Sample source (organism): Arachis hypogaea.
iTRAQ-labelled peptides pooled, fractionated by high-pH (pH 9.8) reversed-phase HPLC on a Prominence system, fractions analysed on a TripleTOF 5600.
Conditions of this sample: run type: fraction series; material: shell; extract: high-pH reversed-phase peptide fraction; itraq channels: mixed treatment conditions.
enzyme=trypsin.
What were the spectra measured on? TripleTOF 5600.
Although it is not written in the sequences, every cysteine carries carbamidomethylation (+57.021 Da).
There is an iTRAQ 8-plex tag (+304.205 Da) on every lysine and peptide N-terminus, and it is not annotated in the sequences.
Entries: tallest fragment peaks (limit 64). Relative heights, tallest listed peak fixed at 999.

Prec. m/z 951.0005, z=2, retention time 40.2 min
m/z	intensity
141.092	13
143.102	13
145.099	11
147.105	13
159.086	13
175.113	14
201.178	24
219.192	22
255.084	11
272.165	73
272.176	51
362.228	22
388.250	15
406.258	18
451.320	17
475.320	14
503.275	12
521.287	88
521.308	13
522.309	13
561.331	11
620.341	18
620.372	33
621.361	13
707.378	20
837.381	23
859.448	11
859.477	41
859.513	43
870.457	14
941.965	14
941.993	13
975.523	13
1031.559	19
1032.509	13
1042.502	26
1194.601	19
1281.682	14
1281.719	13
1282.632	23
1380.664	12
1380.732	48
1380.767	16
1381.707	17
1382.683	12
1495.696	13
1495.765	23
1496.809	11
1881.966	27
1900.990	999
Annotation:
m/z 859.477: y7
m/z 1194.601: y10 +YGD
m/z 1380.664: y12 +VS
m/z 1495.696: y13 +D
m/z 406.258: b1 +T
m/z 521.287: b2 +D
m/z 707.378: b4 +VS
m/z 870.457: b5 +Y
m/z 1042.502: b7 +GD
m/z 503.275: b2-H2O
m/z 941.993: precursor-H2O^2
Proposed sequence: TDVSYGDALNWISR (probable)
Modifications: only the fixed ones | Chemical formula: C77[13C]7H129N22[15N]O27 | Theoretical neutral mass: 1899.9633 Da | Precursor mass error: +12.1 ppm